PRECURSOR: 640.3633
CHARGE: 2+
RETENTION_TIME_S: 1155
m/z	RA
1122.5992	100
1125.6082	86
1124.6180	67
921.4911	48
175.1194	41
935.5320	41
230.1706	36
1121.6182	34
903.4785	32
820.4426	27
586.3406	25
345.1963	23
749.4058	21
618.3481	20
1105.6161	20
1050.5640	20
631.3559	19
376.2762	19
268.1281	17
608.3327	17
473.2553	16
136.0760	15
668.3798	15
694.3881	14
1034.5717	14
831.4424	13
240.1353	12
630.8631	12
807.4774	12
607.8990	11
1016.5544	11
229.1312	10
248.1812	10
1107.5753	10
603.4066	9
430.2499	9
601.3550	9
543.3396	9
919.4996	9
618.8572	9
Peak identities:
mz,ion
175.1194,y1
694.3881,y6
807.4774,y7
935.5320,y8
345.1963,b1
473.2553,b2
586.3406,b3
749.4058,b4
820.4426,b5
921.4911,b6
1034.5717,b7
1105.6161,b8
229.1312,y2-NH3
903.4785,b6-H2O
1016.5544,b7-H2O
631.3559,parent-H2O^2+
136.0760,Imm-Y
230.1706,cleaved tag
Sequence: [TMT6plex]-DQLYATIAR (firm, 99%)
Calculated mass: 1278.7135 Da | Error: -1.1 ppm | Matched intensity: 45% | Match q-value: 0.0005 | Stretches of unproven order: none

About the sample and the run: Material from Chlamydomonas reinhardtii was analysed. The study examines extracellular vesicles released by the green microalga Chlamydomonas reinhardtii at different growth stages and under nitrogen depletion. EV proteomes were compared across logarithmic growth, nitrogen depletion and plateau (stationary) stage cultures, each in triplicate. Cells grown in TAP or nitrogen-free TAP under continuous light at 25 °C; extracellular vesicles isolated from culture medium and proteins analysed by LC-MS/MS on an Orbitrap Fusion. Recorded for this sample: material: extracellular vesicles from culture medium. Digestion of the proteins employed trypsin. Fragmentation by HCD; spectra measured on Orbitrap Fusion.